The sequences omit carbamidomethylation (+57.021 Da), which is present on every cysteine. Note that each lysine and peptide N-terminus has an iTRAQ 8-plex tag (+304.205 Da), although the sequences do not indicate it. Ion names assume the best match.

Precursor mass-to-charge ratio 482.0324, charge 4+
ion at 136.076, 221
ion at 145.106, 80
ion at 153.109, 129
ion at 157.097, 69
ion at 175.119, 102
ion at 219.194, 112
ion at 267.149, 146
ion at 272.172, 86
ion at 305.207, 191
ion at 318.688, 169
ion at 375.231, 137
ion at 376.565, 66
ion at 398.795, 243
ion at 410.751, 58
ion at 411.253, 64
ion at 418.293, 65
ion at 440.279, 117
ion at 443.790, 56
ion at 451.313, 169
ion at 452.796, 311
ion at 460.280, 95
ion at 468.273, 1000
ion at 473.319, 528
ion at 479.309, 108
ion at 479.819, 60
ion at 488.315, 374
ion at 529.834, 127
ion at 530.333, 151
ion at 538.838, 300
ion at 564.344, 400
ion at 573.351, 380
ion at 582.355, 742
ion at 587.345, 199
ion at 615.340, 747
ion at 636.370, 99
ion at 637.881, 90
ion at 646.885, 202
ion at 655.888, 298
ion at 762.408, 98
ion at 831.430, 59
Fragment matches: 175.119 = y1 +R; 272.172 = y2 +P; 452.796 = y5^2+ +TVK; 488.315 = y6^2+ +A; 538.838 = y7^2+ +T; 582.355 = y8^2+ +S; 655.888 = y9^2+ +F; 468.273 = b1 +Y; 615.340 = b2 +F; 762.408 = b3 +F; 443.790 = y5-18^2+; 479.309 = y6-18^2+; 529.834 = y7-18^2+; 530.333 = y7-17^2+; 573.351 = y8-18^2+; 646.885 = y9-18^2+; 831.430 = b4-18; 440.279 = a1; 587.345 = a2; 136.076 = immonium Y
Best hit: YFFSTATVKPR
Match probability: 0.99
Modified residues: only the fixed ones; Calculated mass: 1924.1032 Da; Protein match: Uncharacterized protein (PHATRDRAFT_54686, B7G2A6); Position in protein: 674-684; Protein's organism: Phaeodactylum tricornutum; Measured neutral mass: 1924.100 Da; Stretches of unproven order: T7-K9

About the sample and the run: Sampled organism(s): Phaeodactylum tricornutum. The peptides come from proteins digested with trypsin. Acquired on LTQ Orbitrap Velos.